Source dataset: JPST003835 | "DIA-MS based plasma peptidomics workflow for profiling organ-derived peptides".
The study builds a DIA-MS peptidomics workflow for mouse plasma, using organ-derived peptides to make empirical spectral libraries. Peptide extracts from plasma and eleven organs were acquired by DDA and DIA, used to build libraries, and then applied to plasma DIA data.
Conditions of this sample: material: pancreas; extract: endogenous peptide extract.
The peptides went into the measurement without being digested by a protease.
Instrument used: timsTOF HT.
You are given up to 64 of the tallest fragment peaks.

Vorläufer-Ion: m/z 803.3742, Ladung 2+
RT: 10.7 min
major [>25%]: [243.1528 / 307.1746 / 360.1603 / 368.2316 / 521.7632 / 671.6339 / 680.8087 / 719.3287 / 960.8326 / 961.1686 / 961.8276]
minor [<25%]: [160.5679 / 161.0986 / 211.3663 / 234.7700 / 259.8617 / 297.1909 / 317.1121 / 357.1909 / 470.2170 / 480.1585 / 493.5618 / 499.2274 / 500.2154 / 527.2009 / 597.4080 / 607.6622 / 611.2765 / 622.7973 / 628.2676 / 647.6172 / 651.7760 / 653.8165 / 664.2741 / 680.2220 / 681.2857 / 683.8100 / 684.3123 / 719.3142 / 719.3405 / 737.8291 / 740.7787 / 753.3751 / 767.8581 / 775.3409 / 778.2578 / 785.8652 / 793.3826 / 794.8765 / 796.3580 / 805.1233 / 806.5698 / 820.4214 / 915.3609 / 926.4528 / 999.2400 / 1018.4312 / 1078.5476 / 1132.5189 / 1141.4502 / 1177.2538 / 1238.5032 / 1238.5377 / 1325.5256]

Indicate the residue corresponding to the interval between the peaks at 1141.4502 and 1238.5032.
For a gap of 97.0530, the match is proline (P), with residue mass 97.0528.

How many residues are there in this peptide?
15 amino acid residues.

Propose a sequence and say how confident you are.
APAKPPEEASEHDDL
Probability correct: 99%

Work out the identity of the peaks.
y5	628.2676
y8	915.3609
y10	1141.4502
y11	1238.5032
y12^2+	683.8100
y13^2+	719.3287
y14^2+	767.8581
b4	368.2316
b8	820.4214
b12^2+	622.7973
b14^2+	737.8291
internal PAK	297.1909
y12^2+ 13C	684.3123

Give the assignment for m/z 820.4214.
The signal at m/z 820.4214 corresponds to b8, namely the first 8 residues (APAKPPEE), charge 1+.